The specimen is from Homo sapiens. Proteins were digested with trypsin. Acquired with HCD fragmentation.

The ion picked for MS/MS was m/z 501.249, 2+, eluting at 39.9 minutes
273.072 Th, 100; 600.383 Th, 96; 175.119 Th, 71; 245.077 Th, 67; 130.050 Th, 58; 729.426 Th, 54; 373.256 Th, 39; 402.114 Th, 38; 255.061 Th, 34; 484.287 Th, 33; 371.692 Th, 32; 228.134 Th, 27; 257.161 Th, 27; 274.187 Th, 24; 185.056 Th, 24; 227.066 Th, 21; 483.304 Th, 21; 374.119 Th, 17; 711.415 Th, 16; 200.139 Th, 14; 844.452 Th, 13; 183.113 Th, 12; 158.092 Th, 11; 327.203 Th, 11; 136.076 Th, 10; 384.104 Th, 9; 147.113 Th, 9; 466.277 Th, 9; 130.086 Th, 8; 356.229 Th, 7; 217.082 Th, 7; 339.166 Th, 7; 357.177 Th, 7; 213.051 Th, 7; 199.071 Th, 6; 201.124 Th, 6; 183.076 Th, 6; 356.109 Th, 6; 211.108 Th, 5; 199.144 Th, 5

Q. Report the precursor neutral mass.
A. The m/z less the proton mass (1.00728), all multiplied by 2, is 1000.483 Da.

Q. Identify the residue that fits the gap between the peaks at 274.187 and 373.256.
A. That is a gap of 99.069, so it matches valine (V) (residue mass 99.068).

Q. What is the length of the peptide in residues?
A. Number of residues: 8.

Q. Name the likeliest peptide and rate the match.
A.
  [+42.0106]-DDEVQVVR	confident, 99%

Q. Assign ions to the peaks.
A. 175.119 is y1, 274.187 is y2, 373.256 is y3, 600.383 is y5, 729.426 is y6, 844.452 is y7, 273.072 is b2, 402.114 is b3, 158.092 is y1-NH3, 257.161 is y2-NH3, 356.229 is y3-NH3, 483.304 is y4-H2O, 484.287 is y4-NH3, 711.415 is y6-H2O, 255.061 is b2-H2O, 384.104 is b3-H2O, 130.050 is a1, 245.077 is a2, 374.119 is a3, 199.144 is internal VV, 200.139 is internal VQ-CO, 228.134 is internal VQ, 327.203 is internal VQV, 339.166 is internal EVQ-H2O, 357.177 is internal EVQ

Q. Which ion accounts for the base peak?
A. Ion: b2. m/z: 273.072. Corresponds to the first 2 residues (DD), charge 1+.

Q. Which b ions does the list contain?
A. b2 and b3.

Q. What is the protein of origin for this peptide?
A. Ribosomal protein uL24-like (RPL26L1, Q9UNX3), residues 52 to 59; the same sequence is also encoded elsewhere (other genes: 1).

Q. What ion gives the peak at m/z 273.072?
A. m/z 273.072, ion b2, the first 2 residues (DD), charge 1+.